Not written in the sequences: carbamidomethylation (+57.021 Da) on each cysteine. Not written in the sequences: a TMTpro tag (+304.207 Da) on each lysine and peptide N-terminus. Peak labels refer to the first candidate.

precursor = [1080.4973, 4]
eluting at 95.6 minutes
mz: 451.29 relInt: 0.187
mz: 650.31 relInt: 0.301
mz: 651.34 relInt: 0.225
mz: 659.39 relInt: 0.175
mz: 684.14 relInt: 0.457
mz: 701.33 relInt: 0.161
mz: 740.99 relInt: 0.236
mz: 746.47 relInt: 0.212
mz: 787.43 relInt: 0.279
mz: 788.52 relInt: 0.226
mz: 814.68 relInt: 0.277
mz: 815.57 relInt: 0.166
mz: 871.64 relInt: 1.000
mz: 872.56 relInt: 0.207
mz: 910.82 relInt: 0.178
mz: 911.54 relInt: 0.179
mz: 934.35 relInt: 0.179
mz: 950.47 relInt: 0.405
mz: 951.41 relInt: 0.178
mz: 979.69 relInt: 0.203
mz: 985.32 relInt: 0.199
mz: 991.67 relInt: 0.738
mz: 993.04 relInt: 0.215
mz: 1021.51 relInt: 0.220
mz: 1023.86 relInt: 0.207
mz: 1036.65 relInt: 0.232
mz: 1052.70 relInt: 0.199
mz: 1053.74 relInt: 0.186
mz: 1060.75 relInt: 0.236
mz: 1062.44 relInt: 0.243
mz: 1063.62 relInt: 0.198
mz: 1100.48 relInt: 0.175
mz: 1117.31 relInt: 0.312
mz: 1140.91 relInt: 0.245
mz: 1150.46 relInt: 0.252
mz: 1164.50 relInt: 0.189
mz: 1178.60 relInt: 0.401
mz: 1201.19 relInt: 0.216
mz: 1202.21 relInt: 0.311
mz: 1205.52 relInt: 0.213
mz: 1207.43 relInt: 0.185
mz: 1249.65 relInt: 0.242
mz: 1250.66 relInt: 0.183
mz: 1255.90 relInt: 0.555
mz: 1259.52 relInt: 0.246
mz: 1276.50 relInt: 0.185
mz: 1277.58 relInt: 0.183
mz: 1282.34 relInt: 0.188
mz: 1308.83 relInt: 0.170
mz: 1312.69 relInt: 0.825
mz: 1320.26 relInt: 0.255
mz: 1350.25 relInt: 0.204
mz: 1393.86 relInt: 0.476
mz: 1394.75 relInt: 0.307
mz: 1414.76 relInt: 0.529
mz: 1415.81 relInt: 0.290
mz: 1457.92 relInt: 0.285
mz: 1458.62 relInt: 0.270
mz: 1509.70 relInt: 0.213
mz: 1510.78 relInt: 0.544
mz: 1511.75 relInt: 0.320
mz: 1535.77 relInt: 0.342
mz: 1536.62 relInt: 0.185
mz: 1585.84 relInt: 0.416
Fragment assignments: 659.39 is y5, 787.43 is y6, 950.47 is y7, 1021.51 is y8, 1150.46 is y9, 1249.65 is y10, 684.14 is b9++, 740.99 is b10++, 814.68 is b11++, 871.64 is b12++, 1308.83 is b19++, 1393.86 is b21++, 1457.92 is b22++, 1535.77 is b24++, 1164.50 is b7-H2O or b17++, 951.41 is y7 isotope, 1250.66 is y10 isotope
Ranked matches:
1) YEVSHDFAINFNPEDDECEGIQGVVEAYQNCLPR (90%)
Modified residues: only the fixed ones; Chemical formula: C181[13C]7H277N47[15N]2O64S2; Theoretical neutral mass: 4317.9544 Da; Mass error: +1.3 ppm; Intensity explained: 29%; Cleavages seen: 13 of 33; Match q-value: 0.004; Protein: Copine-7 (CPNE7, Q9UBL6); Residues: 446-479

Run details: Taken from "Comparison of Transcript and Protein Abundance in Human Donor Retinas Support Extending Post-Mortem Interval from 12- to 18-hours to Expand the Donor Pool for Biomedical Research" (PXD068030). In terms of species, the sample is from Homo sapiens. Sample details: material: retina (macular punch inferior to fovea); mixed in multiplex: post-mortem interval 12 h and 18 h, 7 donors; fraction: high pH fraction 24% acetonitrile. Protease: trypsin. MS2 spectra: CID, acquired on Orbitrap Eclipse. The fragment scans are low resolution (about ±0.5 m/z).